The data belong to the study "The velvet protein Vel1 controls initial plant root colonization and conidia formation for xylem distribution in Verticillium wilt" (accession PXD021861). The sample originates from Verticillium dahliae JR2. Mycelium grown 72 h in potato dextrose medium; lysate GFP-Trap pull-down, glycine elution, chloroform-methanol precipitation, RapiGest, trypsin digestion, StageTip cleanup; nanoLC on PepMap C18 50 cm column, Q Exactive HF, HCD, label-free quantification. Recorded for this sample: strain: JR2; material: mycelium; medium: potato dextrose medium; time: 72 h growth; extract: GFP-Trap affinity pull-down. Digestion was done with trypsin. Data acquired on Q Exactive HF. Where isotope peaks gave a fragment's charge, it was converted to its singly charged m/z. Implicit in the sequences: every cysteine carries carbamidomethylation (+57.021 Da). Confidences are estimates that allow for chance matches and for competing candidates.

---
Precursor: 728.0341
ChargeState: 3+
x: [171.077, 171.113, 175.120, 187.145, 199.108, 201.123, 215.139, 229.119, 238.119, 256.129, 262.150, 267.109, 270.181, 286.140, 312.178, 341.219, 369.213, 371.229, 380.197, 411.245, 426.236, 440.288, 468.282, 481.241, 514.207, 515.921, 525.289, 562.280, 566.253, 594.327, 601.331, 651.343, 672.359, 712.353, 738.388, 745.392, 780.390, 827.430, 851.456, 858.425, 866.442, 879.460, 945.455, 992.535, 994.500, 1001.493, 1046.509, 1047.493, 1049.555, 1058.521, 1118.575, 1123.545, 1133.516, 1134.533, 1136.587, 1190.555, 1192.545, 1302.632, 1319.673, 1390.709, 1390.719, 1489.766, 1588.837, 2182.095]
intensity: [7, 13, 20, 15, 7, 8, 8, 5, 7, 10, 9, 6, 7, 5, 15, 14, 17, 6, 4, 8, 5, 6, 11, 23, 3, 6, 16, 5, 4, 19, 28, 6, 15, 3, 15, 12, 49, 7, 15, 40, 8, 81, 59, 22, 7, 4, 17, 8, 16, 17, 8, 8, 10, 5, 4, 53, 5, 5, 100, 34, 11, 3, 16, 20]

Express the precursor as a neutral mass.
Using (m/z − 1.00728) × 3, the mass is 2181.080 Da.

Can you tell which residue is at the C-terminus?
Arginine, R.

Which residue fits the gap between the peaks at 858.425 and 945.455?
Gap of 87.030 observed, consistent with residue mass 87.032 for serine (S).

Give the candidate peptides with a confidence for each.
TLEHIGEVIGSTSEGFNVHR
Confidence in the match: very strong, 99%

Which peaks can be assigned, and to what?
171.113 [int(IG)] | 175.120 [y1] | 187.145 [a2] | 201.123 [int(EV-CO)] | 215.139 [b2] | 229.119 [int(EV)] | 267.109 [int(EH)] | 270.181 [int(VIG)] | 286.140 [int(GEV)] | 312.178 [y2] | 411.245 [y3] | 481.241 [b4] | 525.289 [y4] | 594.327 [b5] | 651.343 [b6] | 672.359 [y5] | 712.353 [y6-NH3] | 780.390 [b7] | 858.425 [y7] | 879.460 [b8] | 945.455 [y8] | 992.535 [b9] | 1046.509 [y9] | 1049.555 [b10] | 1118.575 [b11-H2O] | 1136.587 [b11] | 1190.555 [y11] | 2182.095 [parent]

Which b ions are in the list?
b2, b4, b5, b6, b7, b8, b9, b10 and b11.

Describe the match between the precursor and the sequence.
Against the calculated m/z of 728.0344, the error is -0.4 ppm.

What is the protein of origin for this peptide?
2-oxoglutarate dehydrogenase, mitochondrial (VDGE_10018, A0A444RYP0), residues 632 to 651; it is shared, with other genes numbering 1.